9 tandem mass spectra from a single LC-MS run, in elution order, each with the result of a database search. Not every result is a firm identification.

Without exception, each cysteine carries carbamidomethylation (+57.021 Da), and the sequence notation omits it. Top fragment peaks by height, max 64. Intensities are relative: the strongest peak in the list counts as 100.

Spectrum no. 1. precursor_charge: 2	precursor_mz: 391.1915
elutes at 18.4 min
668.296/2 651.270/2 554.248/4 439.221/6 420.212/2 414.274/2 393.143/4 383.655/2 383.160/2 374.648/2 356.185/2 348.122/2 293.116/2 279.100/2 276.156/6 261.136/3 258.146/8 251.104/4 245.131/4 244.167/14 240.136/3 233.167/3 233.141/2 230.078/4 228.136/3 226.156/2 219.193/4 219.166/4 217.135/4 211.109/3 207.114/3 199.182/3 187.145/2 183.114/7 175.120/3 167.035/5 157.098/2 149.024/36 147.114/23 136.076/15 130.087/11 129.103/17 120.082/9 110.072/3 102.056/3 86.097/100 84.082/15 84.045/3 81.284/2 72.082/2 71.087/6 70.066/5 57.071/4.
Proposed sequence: LTM(+15.99)SDAK
Probability correct: 0.35
Other candidates: anything else, 0.65
Explained peaks: 147.11 is y1, 420.21 is y4, 668.30 is y6, 129.10 is y1-H2O, 130.09 is y1-NH3, 651.27 is y6-NH3, 187.15 is a2, 84.08 is Imm-K-NH3, 86.10 is Imm-L/I

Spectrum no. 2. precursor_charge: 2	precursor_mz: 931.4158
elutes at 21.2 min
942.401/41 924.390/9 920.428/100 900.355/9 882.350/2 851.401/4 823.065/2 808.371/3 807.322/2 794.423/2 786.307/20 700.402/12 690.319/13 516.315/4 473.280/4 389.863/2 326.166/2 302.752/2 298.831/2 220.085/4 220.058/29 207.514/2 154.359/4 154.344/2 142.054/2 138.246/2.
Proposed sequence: none found

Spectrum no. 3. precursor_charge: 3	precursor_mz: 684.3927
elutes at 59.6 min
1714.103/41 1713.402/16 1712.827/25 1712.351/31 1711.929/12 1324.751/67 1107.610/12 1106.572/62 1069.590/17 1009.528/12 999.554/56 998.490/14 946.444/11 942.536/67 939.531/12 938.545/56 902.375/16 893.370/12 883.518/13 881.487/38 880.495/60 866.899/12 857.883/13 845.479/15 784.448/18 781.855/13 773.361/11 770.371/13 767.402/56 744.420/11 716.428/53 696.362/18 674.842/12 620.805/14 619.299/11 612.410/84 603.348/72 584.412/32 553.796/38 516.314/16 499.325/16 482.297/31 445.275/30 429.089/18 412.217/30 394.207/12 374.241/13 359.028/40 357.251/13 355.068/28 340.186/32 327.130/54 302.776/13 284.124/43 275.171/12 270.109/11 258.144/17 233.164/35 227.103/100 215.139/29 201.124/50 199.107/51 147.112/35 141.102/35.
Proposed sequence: unknown

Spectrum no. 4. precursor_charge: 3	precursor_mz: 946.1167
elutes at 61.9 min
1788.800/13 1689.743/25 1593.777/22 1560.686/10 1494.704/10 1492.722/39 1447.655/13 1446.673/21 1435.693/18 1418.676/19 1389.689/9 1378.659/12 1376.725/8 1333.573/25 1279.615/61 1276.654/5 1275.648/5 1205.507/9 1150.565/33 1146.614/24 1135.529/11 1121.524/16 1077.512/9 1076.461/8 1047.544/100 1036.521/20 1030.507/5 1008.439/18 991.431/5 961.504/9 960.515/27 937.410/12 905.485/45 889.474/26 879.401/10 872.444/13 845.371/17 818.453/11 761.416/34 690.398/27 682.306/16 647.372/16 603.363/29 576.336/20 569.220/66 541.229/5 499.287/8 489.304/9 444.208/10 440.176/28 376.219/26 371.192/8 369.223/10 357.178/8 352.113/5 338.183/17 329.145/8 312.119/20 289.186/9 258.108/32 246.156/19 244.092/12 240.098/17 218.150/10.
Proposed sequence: not identified

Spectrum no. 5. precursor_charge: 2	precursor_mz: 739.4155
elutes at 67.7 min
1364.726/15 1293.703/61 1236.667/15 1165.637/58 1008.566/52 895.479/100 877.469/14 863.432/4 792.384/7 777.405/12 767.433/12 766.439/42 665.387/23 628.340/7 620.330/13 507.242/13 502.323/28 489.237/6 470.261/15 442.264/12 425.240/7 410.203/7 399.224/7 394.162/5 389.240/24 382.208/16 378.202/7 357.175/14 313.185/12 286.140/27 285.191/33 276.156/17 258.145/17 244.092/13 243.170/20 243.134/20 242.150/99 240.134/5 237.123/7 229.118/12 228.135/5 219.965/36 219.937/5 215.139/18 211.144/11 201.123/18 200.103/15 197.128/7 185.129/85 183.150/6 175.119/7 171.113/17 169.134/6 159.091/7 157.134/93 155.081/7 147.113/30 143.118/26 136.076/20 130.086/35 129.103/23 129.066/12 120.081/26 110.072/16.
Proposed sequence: unassigned

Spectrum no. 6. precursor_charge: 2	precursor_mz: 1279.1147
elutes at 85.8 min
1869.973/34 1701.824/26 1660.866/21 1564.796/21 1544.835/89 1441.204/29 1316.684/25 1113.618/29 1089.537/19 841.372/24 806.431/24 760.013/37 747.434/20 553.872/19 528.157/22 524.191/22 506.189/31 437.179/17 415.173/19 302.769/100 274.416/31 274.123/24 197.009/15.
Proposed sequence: no reliable match

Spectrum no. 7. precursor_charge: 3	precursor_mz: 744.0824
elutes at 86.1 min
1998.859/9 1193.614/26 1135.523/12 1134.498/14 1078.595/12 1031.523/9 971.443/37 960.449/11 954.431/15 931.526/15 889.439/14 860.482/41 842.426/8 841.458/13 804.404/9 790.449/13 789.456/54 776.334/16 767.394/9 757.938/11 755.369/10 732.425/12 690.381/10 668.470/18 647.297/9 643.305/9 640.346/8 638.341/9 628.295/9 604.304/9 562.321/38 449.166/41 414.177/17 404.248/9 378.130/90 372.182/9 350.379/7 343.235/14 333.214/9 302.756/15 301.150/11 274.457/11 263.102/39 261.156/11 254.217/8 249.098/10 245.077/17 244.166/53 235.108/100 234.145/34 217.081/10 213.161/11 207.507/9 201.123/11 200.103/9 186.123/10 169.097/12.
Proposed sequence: EHFILDSEYLTTLLVIVPK
Probability correct: 0.90
Other candidates: none
Molecular formula: C106H168N22O30 | Cleavages seen: 8 of 18 | Protein: V-type proton ATPase subunit C (Vha44, Q9V7N5) | Species: Drosophila melanogaster | Stretches of unproven order: E1-F3, S7-E8, L10-L13, L14-I16, P18-K19
Explained peaks: 244.17 is y2, 343.24 is y3, 668.47 is y6, 414.18 is b3, 640.35 is b5, 755.37 is b6, 971.44 is b8, 1134.50 is b9, 249.10 is b2-H2O

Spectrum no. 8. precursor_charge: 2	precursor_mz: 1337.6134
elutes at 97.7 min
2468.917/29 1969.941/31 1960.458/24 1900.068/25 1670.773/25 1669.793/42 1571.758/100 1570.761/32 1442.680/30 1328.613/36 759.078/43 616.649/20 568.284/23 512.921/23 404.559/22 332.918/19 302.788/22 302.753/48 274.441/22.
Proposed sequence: no peptide assigned

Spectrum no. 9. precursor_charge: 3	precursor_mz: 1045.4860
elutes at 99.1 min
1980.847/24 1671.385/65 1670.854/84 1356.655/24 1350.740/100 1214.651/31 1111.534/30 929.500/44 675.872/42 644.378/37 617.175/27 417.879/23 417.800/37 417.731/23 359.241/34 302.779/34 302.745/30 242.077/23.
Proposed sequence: unassigned

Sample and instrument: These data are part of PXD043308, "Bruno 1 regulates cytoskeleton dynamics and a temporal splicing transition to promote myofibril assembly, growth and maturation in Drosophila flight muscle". Origin (species): Drosophila melanogaster. Experimental condition: material: flight muscle. The digestion used trypsin. Acquisition details: instrument Q Exactive HF, fragmentation HCD.